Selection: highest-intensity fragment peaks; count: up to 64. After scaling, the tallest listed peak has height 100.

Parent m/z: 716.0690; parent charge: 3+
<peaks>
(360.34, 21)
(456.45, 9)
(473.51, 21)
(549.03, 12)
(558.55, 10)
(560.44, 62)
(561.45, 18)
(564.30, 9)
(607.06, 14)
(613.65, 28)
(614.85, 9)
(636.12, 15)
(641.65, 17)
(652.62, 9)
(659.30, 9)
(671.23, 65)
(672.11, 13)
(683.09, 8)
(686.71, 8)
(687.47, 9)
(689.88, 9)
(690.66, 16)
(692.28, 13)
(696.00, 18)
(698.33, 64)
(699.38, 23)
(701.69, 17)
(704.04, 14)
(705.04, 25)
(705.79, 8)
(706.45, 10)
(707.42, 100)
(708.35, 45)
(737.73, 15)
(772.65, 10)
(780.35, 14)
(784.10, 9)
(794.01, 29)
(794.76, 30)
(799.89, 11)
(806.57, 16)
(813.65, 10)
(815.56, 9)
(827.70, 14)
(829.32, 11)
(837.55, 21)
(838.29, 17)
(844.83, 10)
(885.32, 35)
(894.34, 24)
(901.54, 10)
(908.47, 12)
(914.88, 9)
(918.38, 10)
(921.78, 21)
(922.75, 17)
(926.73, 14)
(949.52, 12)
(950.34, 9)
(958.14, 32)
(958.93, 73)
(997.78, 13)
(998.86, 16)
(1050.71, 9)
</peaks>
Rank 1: VLDKPFLLAVEDVFSIQGR - 0.99
PTMs: none; Monoisotopic mass: 2145.1834 Da; Cleavages seen: 12 of 18; Source protein: Elongation factor Tu (SELMODRAFT_153081, D8S6G0); Protein positions: 206-224; Stretches of unproven order: V1-K4, P5-L7, G18-R19
Annotated peaks:
m/z 707.42: y6
m/z 671.23: b12²⁺
m/z 560.44: y5
m/z 708.35: y6 M+1
m/z 885.32: b16-H2O²⁺
m/z 958.14: b17²⁺
m/z 794.01: b14²⁺
m/z 613.65: b11²⁺
m/z 894.34: b16²⁺
m/z 921.78: y8
m/z 473.51: y4
m/z 360.34: y3
m/z 561.45: y5 M+1
m/z 806.57: y7
m/z 926.73: b8
m/z 997.78: b9
m/z 549.03: b10²⁺
m/z 813.65: b7
m/z 1050.71: y9
m/z 456.45: b4

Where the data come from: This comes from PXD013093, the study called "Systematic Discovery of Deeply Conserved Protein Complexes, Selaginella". Taxon: Selaginella moellendorffii. The sample: run type: fraction series; material: green tissue; extract: native protein extract, size exclusion chromatography; fraction: SEC fraction 05. Digestion protease: trypsin. Spectra were acquired on Orbitrap Fusion Lumos. The fragment scans are low resolution (about ±0.5 m/z).